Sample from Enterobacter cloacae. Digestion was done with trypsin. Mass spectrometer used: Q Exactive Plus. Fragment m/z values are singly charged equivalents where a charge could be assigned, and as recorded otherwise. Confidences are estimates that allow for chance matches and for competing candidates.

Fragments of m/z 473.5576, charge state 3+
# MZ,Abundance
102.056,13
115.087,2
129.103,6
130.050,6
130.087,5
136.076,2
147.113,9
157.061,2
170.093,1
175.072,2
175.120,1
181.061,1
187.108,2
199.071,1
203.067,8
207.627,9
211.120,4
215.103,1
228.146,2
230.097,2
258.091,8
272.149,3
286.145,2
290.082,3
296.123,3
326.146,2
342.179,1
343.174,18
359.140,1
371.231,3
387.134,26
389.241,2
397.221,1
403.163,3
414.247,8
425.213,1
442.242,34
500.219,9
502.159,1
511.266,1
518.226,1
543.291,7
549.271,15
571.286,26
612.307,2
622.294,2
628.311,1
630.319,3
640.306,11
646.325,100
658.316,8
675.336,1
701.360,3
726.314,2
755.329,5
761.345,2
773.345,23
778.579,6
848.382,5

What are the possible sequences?
ARDVESDPC[Carbamidomethyl]EIK
Reliability: 99%

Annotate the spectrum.
147.113 is y1+ | 389.241 is y3+ | 549.271 is y4+ | 646.325 is y5+ | 761.345 is y6+ | 848.382 is y7+ | 228.146 is b2+ | 343.174 is b3+ | 442.242 is b4+ | 571.286 is b5+ | 286.145 is b5++ | 658.316 is b6+ | 773.345 is b7+ | 129.103 is y1-H2O+ | 130.087 is y1-NH3+ | 371.231 is y3-H2O+ | 628.311 is y5-H2O+ | 211.120 is b2-NH3+ | 326.146 is b3-NH3+ | 425.213 is b4-NH3+ | 640.306 is b6-H2O+ | 755.329 is b7-H2O+ | 414.247 is a4+ | 543.291 is a5+ | 630.319 is a6+ | 175.072 is int(SD-CO) | 187.108 is int(DV-CO) | 203.067 is int(SD) | 215.103 is int(DV) | 230.097 is int(PC[Carbamidomethyl]-CO) | 258.091 is int(PC[Carbamidomethyl]) | 290.082 is int(C[Carbamidomethyl]E) | 387.134 is int(PC[Carbamidomethyl]E) | 403.163 is int(C[Carbamidomethyl]EI) | 500.219 is int(PC[Carbamidomethyl]EI) | 502.159 is int(DPC[Carbamidomethyl]E) | 102.056 is immonium E